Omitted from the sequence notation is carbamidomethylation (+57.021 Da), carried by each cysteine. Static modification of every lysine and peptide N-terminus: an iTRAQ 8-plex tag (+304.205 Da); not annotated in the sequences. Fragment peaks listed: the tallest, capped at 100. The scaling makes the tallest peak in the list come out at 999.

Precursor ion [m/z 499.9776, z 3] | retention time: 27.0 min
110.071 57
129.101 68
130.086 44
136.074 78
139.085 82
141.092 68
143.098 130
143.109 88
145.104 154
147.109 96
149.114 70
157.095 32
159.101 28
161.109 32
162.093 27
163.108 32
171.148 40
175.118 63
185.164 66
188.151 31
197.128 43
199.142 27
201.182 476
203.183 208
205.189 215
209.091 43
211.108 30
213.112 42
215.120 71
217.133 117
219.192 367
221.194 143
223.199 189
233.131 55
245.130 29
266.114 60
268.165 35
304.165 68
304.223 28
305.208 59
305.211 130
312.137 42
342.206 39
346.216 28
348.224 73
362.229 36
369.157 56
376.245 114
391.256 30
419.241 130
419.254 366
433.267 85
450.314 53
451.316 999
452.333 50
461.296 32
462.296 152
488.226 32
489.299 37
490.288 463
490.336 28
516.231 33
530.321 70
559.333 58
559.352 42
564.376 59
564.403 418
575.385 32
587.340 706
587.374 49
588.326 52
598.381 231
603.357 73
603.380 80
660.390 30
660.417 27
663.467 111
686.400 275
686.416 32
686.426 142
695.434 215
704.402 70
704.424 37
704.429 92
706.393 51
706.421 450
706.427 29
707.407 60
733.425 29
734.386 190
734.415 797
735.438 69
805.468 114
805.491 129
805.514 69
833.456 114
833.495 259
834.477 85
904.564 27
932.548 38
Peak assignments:
451.316,y1 +K
598.381,y2 +F
695.434,y3 +P
348.224,y3 2+
419.254,b1 +N
490.288,b2 +A
603.380,b3 +I
704.424,b4 +T
686.416,b4-H2O
391.256,a1
462.296,a2
575.385,a3
305.211,whole tag
Candidates, best first:
- NAITVPFK (prob. 99%)
Modifications: only the fixed ones
Chemical formula: C56[13C]14H116N16[15N]2O17
Monoisotopic mass: 1496.9176 Da
Bond coverage: 7 of 7
From protein: Purine rich element binding protein B (PURB, A0ABI7XAG7)
Organism: Felis catus
Neutral mass: 1496.911 Da

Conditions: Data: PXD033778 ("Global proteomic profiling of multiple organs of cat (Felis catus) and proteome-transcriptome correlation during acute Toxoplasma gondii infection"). This one is from Felis catus. Conditions of this sample: time: 7 days post-infection. Digestion: trypsin. The mass spectrometer used for acquisition was TripleTOF 5600.